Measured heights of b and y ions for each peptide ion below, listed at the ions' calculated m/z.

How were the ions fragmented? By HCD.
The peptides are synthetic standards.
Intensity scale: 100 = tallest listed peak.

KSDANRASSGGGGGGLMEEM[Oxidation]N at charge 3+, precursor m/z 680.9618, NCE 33
mass:1372.656 height:3 label:b16 / mass:1259.572 height:7 label:b15 / mass:1202.551 height:2 label:b14 / mass:1088.508 height:2 label:b12 / mass:1031.486 height:2 label:b11
mass:954.912 height:2 label:b20^2 / mass:881.395 height:19 label:b19^2 / mass:830.411 height:3 label:b8 / mass:816.873 height:29 label:b18^2 / mass:752.352 height:39 label:b17^2
mass:686.832 height:100 label:b16^2 / mass:630.290 height:64 label:b15^2 / mass:601.779 height:7 label:b14^2 / mass:573.268 height:5 label:b13^2 / mass:544.758 height:1 label:b12^2
mass:538.181 height:1 label:y4 / mass:516.241 height:2 label:b5 / mass:487.736 height:1 label:b10^2 / mass:409.139 height:6 label:y3 / mass:331.161 height:5 label:b3
mass:280.096 height:49 label:y2 / mass:216.134 height:3 label:b2 / mass:133.061 height:46 label:y1

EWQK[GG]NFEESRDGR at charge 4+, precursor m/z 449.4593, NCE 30
mass:782.345 height:3 label:b11^2 / mass:740.350 height:2 label:y11^2 / mass:676.321 height:5 label:y10^2 / mass:590.300 height:3 label:y5 / mass:555.252 height:88 label:y9^2
mass:538.743 height:2 label:b7^2 / mass:498.231 height:100 label:y8^2 / mass:493.903 height:2 label:y11^3 / mass:451.216 height:6 label:y10^3 / mass:444.188 height:2 label:b3
mass:424.696 height:100 label:y7^2 / mass:360.175 height:48 label:y6^2 / mass:347.167 height:5 label:y3 / mass:332.490 height:5 label:y8^3 / mass:316.129 height:1 label:b2
mass:295.654 height:39 label:y5^2 / mass:252.138 height:1 label:y4^2 / mass:232.140 height:49 label:y2 / mass:175.119 height:4 label:y1

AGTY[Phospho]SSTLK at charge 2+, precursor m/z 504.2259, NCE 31
mass:936.407 height:26 label:y8 / mass:879.386 height:37 label:y7 / mass:778.338 height:94 label:y6 / mass:535.309 height:70 label:y5 / mass:473.143 height:3 label:b4
mass:468.707 height:79 label:y8^2 / mass:448.277 height:16 label:y4 / mass:440.197 height:100 label:y7^2 / mass:361.245 height:13 label:y3 / mass:260.197 height:38 label:y2
mass:230.114 height:11 label:b3 / mass:147.113 height:72 label:y1 / mass:129.066 height:27 label:b2

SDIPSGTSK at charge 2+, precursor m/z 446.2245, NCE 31
mass:689.383 height:8 label:y7 / mass:576.299 height:100 label:y6 / mass:479.246 height:16 label:y5 / mass:392.214 height:9 label:y4 / mass:345.195 height:2 label:y7^2
mass:335.193 height:3 label:y3 / mass:316.150 height:2 label:b3 / mass:288.653 height:19 label:y6^2 / mass:234.145 height:6 label:y2 / mass:203.066 height:20 label:b2
mass:147.113 height:3 label:y1

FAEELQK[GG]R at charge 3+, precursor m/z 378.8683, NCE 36
mass:916.485 height:1 label:y6 / mass:787.442 height:23 label:y5 / mass:658.399 height:35 label:y4 / mass:545.315 height:45 label:y3 / mass:477.198 height:5 label:b4
mass:417.257 height:47 label:y2 / mass:348.155 height:17 label:b3 / mass:219.113 height:49 label:b2 / mass:175.119 height:100 label:y1

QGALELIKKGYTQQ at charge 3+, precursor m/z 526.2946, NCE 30
mass:1078.625 height:2 label:y9 / mass:965.541 height:4 label:y8 / mass:852.457 height:9 label:y7 / mass:725.419 height:18 label:b7 / mass:724.909 height:21 label:y13^2
mass:724.362 height:7 label:y6 / mass:715.904 height:8 label:b13^2 / mass:696.398 height:9 label:y12^2 / mass:660.880 height:11 label:y11^2 / mass:651.874 height:24 label:b12^2
mass:612.335 height:2 label:b6 / mass:604.338 height:14 label:y10^2 / mass:539.816 height:12 label:y9^2 / mass:499.251 height:3 label:b5 / mass:426.732 height:4 label:y7^2
mass:376.183 height:4 label:y3 / mass:370.208 height:1 label:b4 / mass:275.135 height:6 label:y2 / mass:257.124 height:17 label:b3 / mass:186.087 height:6 label:b2
mass:147.076 height:100 label:y1

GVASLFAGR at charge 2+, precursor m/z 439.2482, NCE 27
mass:721.399 height:100 label:y7 / mass:703.377 height:7 label:b8 / mass:650.362 height:59 label:y6 / mass:563.330 height:32 label:y5 / mass:450.246 height:70 label:y4
mass:428.250 height:1 label:b5 / mass:361.203 height:1 label:y7^2 / mass:325.685 height:1 label:y6^2 / mass:315.166 height:5 label:b4 / mass:303.178 height:18 label:y3
mass:282.169 height:6 label:y5^2 / mass:232.140 height:6 label:y2 / mass:228.134 height:15 label:b3 / mass:175.119 height:4 label:y1 / mass:157.097 height:53 label:b2

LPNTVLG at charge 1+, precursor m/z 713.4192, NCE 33
mass:638.387 height:20 label:b6 / mass:600.335 height:24 label:y6 / mass:525.303 height:100 label:b5 / mass:426.235 height:93 label:b4 / mass:325.187 height:28 label:b3
mass:211.144 height:35 label:b2 / mass:189.123 height:10 label:y2

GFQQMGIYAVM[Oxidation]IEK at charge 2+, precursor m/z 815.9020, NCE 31
mass:1298.648 height:18 label:y11 / mass:1170.590 height:48 label:y10 / mass:1039.549 height:100 label:y9 / mass:982.528 height:19 label:y8 / mass:925.424 height:2 label:b8
mass:869.444 height:83 label:y7 / mass:762.360 height:6 label:b7 / mass:706.380 height:41 label:y6 / mass:649.276 height:4 label:b6 / mass:635.343 height:32 label:y5
mass:592.255 height:15 label:b5 / mass:536.275 height:53 label:y4 / mass:520.278 height:2 label:y9^2 / mass:461.214 height:24 label:b4 / mass:389.239 height:21 label:y3
mass:333.156 height:45 label:b3 / mass:205.097 height:43 label:b2 / mass:147.113 height:15 label:y1

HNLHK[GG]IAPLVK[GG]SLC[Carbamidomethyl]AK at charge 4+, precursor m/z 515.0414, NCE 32
mass:928.511 height:29 label:b7 / mass:919.503 height:8 label:y7 / mass:857.474 height:12 label:b6 / mass:820.435 height:44 label:y6 / mass:744.390 height:9 label:b5
mass:619.362 height:42 label:b10^2 / mass:578.297 height:100 label:y5 / mass:569.828 height:74 label:b9^2 / mass:565.324 height:9 label:y9^2 / mass:513.286 height:24 label:b8^2
mass:502.252 height:11 label:b4 / mass:493.956 height:5 label:b11^3 / mass:491.265 height:24 label:y4 / mass:464.759 height:41 label:b7^2 / mass:460.255 height:13 label:y7^2
mass:429.241 height:10 label:b6^2 / mass:410.721 height:19 label:y6^2 / mass:378.181 height:26 label:y3 / mass:372.699 height:13 label:b5^2 / mass:365.193 height:8 label:b3
mass:342.526 height:8 label:b8^3 / mass:252.109 height:7 label:b2 / mass:218.150 height:11 label:y2 / mass:147.113 height:20 label:y1

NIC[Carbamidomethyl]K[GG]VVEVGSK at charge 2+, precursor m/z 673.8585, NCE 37
mass:1232.667 height:9 label:y10 / mass:1119.583 height:38 label:y9 / mass:959.552 height:35 label:y8 / mass:717.414 height:88 label:y7 / mass:618.346 height:94 label:y6
mass:616.837 height:11 label:y10^2 / mass:560.295 height:35 label:y9^2 / mass:519.277 height:74 label:y5 / mass:390.235 height:82 label:y4 / mass:388.165 height:11 label:b3
mass:291.166 height:100 label:y3 / mass:234.145 height:40 label:y2 / mass:228.134 height:33 label:b2 / mass:147.113 height:56 label:y1

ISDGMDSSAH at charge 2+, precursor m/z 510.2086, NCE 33
mass:906.326 height:100 label:y9 / mass:819.294 height:60 label:y8 / mass:704.267 height:40 label:y7 / mass:647.245 height:13 label:y6 / mass:516.205 height:32 label:y5
mass:401.178 height:26 label:y4 / mass:314.146 height:15 label:y3 / mass:227.114 height:23 label:y2 / mass:201.123 height:27 label:b2 / mass:156.077 height:57 label:y1